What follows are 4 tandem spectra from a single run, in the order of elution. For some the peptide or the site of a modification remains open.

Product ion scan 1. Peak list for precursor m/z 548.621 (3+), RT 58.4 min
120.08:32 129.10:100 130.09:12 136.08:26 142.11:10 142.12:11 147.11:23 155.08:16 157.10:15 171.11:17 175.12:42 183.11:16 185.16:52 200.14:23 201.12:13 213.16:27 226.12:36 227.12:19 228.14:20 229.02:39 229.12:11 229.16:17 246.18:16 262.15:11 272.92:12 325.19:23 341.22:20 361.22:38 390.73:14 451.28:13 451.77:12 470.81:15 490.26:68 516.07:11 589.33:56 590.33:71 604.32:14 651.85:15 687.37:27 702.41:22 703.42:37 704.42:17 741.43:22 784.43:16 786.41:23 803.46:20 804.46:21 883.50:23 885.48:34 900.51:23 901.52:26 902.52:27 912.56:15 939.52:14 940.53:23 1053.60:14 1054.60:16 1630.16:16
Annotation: none made
Leading candidate: unidentified
Measured neutral mass: 1642.841 Da
A peptide near this m/z would explain some peaks: KVPQVSTPTLVEVSR, charge 3, m/z 547.32; its peaks: y1 175.12, y2 262.15, y3 361.22, y4 490.26, y5 589.33, y7 803.46, y8 900.51

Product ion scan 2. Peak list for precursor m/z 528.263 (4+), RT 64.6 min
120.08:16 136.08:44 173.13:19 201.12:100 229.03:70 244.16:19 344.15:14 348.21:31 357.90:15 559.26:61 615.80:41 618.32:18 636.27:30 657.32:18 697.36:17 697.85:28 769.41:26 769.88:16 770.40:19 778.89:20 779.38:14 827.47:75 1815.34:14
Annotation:
ion	m/z
y5^2	348.21
y9^2	618.32
y11^2 +GT	697.36
y12^2 +Y	778.89
b3 +IDD	344.15
y12-H2O^2	769.88
a2	201.12
imm(Y)	136.08
y11^2 isotope	697.85
Leading candidate: IDDPIYGTYYVDHINRR
ID confidence: 0.90
PTMs: none; Intensity explained: 40%; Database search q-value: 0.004; Species: Homo sapiens; Measured neutral mass: 2109.023 Da

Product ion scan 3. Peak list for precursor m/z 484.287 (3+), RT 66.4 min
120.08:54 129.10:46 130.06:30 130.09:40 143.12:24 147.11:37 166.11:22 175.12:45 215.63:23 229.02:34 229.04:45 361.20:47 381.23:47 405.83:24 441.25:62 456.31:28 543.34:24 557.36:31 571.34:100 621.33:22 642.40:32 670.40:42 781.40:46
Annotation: none made
Leading candidate: none found
Measured neutral mass: 1449.839 Da
A peptide near this m/z would explain some peaks: RFGPLVVDWPHK, charge 3, m/z 484.27; its peaks: y1 147.11, b3 361.20, y3 381.23, b5 571.34, b6 670.40, y6 781.40

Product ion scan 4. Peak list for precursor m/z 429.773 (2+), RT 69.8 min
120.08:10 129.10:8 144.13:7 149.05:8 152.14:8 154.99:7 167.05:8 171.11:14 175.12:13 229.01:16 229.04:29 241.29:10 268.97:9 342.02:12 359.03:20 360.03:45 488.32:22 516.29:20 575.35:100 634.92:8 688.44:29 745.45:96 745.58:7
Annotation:
ion	m/z
y1 +R	175.12
y4 +SLI	488.32
y5 +S	575.35
y6 +I	688.44
y7 +G	745.45
b2 +LG	171.11
Leading candidate: LGISSLIR
ID confidence: 0.95
PTMs: none; Intensity explained: 54%; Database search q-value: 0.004; Species: Homo sapiens; Measured neutral mass: 857.531 Da

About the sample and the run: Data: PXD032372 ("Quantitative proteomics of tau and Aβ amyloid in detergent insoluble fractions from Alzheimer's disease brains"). The sample originates from Homo sapiens. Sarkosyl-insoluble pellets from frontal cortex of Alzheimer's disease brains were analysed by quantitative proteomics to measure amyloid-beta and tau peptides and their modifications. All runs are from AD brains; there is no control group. Protease used: trypsin. The fragmentation method was HCD, and the measurements were made on Orbitrap Eclipse.